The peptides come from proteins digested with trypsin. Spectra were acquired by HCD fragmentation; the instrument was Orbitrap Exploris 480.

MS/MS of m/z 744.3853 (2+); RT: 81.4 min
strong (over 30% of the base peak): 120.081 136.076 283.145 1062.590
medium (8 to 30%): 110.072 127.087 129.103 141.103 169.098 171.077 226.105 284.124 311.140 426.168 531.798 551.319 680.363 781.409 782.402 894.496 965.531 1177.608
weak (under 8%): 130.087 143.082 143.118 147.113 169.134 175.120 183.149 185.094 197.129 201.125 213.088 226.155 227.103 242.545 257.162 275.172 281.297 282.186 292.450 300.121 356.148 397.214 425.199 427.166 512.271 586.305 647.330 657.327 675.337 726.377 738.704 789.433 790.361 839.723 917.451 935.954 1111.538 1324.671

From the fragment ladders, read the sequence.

With m/z 744.3853 and charge 2+, the precursor has a neutral mass of 1486.756 Da.

Beginning at water plus a proton (19.018), read the y ions from the C-terminus:
y1 147.113: +128.095 = K
y2 275.172: +128.059 = Q
y4 551.319: +276.147 = tentatively L/I + Y, order unknown
y5 680.363: +129.044 = E
y6 781.409: +101.046 = T
y7 894.496: +113.087 = L/I
y8 965.531: +71.035 = A
y9 1062.590: +97.059 = P
y10 1177.608: +115.018 = D
y11 1324.671: +147.063 = F
Difference between MH+ and the last y ion: 163.09 = Y

b ladder, starting at 1.007 for a proton, read from the N-terminus:
b2 311.140: +310.133 = tentatively F + Y, order unknown
b3 426.168: +115.028 = D

The steps fix YFDPALTE<276.147>QK, where a mass stands for residues that they leave open. Read L as L or I.

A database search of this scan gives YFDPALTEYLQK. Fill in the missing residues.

276.147: YL, 276.147 by calculation
Calculated mass 1486.734 Da; observed 1486.756 Da.

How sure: fairly high
Peak identities: 120.081 = imm F | 129.103 = y1-H2O | 130.087 = y1-NH3 | 136.076 = imm Y | 141.103 = internal PA-CO | 147.113 = y1 | 169.098 = internal PA | 185.094 = internal DP-CO | 213.088 = internal DP | 257.162 = y2-H2O | 275.172 = y2 | 283.145 = a2 | 284.124 = internal DPA | 311.140 = b2 | 426.168 = b3 | 512.271 = internal PALTE | 531.798 = y9++ | 551.319 = y4 | 675.337 = internal PALTEY | 680.363 = y5 | 781.409 = y6 | 894.496 = y7 | 965.531 = y8 | 1062.590 = y9 | 1177.608 = y10 | 1324.671 = y11